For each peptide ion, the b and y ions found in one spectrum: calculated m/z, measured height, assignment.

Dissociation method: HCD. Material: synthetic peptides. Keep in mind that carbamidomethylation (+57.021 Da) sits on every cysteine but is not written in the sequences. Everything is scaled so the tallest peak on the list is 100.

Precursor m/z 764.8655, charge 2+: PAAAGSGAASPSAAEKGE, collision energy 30
169.097, int 48 = b2
240.134, int 100 = b3
311.171, int 54 = b4
333.177, int 41 = y3
368.193, int 15 = b5
455.225, int 20 = b6
462.219, int 17 = y4
533.257, int 14 = y5
583.283, int 13 = b8
654.321, int 21 = b9
741.353, int 34 = b10
788.378, int 55 = y8
875.411, int 30 = y9
946.448, int 24 = y10
996.474, int 13 = b13
1017.485, int 14 = y11
1074.506, int 23 = y12
1161.538, int 23 = y13
1196.554, int 13 = b15
1218.560, int 32 = y14
1289.597, int 32 = y15
1360.634, int 22 = y16

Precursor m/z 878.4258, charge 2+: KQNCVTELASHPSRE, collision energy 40
257.161, int 12 = b2
304.162, int 7 = y2
371.204, int 13 = b3
391.194, int 10 = y3
392.191, int 4 = y7++
488.246, int 100 = y4
531.234, int 4 = b4
625.305, int 28 = y5
630.303, int 3 = b5
712.337, int 35 = y6
783.374, int 42 = y7
896.458, int 50 = y8
1025.501, int 30 = y9
1126.549, int 65 = y10
1225.617, int 23 = y11
1385.648, int 7 = y12
1499.691, int 14 = y13

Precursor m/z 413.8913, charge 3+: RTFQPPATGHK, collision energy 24
147.113, int 3 = y1
258.156, int 3 = b2
267.145, int 21 = b4++
284.172, int 1 = y2
305.669, int 5 = y6++
315.672, int 6 = b5++
341.193, int 2 = y3
354.195, int 66 = y7++
364.198, int 2 = b6++
405.224, int 29 = b3
442.241, int 11 = y4
513.278, int 18 = y5
533.283, int 100 = b4
610.331, int 63 = y6
707.383, int 39 = y7